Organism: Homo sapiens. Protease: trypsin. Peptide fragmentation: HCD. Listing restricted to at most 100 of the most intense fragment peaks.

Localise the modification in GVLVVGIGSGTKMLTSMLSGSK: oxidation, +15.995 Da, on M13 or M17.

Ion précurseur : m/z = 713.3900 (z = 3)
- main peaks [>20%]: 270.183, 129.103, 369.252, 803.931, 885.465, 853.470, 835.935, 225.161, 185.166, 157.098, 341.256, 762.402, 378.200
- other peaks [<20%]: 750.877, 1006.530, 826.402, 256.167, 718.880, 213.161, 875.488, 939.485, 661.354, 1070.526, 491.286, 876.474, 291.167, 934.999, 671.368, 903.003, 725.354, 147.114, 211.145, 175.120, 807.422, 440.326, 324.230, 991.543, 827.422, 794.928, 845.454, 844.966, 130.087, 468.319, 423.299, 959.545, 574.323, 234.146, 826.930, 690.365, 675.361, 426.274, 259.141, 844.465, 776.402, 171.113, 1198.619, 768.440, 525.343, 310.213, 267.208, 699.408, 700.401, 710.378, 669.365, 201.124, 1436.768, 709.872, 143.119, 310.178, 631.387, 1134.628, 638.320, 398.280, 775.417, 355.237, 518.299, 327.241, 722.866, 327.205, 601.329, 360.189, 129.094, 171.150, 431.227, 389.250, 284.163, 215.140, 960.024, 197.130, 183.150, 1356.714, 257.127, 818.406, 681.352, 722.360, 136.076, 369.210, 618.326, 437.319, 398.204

Localized to M17: GVLVVGIGSGTKMLTSM[+15.9949]LSGSK. With the modification on M17 there is a fit to y7 at 725.354, y8 at 826.402 and y9 at 939.485; with it on M13 there is not.

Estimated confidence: very likely
Peak annotations: y1 (147.114), y2 (234.146), y3 (291.167), y4 (378.200), y5 (491.286), y6 (638.320), y7 (725.354), y8 (826.402), y9 (939.485), y10 (1070.526), y11 (1198.619), y14^2 (722.360), y15^2 (750.877), y16^2 (807.422), y17^2 (835.935), y18^2 (885.465), y19^2 (934.999), y20^2 (991.543), b2 (157.098), b3 (270.183), b4 (369.252), b5 (468.319), b6 (525.343), y1-NH3 (130.087), y4-H2O (360.189), y6-CH4SO (574.323), y7-CH4SO (661.354), y8-CH4SO (762.402), y9-CH4SO (875.488), y10-CH4SO (1006.530), y11-CH4SO (1134.628), y14-CH4SO^2 (690.365), y15-CH4SO^2 (718.880), y16-CH4SO^2 (775.417), y17-CH4SO^2 (803.931), y17-H2O^2 (826.930), y17-NH3^2 (827.422), y18-CH4SO^2 (853.470), y19-CH4SO^2 (903.003), y20-CH4SO^2 (959.545), a2 (129.103), a4 (341.256), a5 (440.326), int(GI-CO) (143.119), int(GI) (171.113), int(VL-CO) (185.166), int(LT-H2O) (197.130), int(LS) (201.124), int(VL) (213.161), int(LT) (215.140), int(VVG) (256.167), int(VGIG) (327.205), y14^2 isotope (722.866)